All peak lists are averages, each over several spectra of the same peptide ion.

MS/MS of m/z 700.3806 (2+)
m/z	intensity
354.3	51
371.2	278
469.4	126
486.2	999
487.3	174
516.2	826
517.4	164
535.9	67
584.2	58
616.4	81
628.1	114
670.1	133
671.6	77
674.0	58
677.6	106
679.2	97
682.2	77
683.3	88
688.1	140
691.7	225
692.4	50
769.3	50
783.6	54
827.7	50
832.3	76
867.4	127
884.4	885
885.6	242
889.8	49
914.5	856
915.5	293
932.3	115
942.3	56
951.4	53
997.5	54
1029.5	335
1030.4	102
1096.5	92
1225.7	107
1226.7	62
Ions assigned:
y4 516.2
y8 914.5
y9 +D 1029.5
b3 +RVD 371.2
b4 +D 486.2
b7 +LAV 769.3
b8 +D 884.4
b9 +L 997.5
b10 +V 1096.5
b11 +E 1225.7
b3-17 354.3
b8-17 867.4
b4 isotope 487.3
b8 isotope 885.6
y8 isotope 915.5
y9 isotope 1030.4
b11 isotope 1226.7
Ranking:
- RVDDLAVDLVER: 0.99
Formula: C59H102N18O21 | Matched intensity: 72% | From protein: Formate acetyltransferase 1 (pflB, P09373)

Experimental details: Sample organism: Escherichia coli. How were the ions fragmented? By CID. Low-resolution MS/MS; allow 0.5 m/z on fragment masses.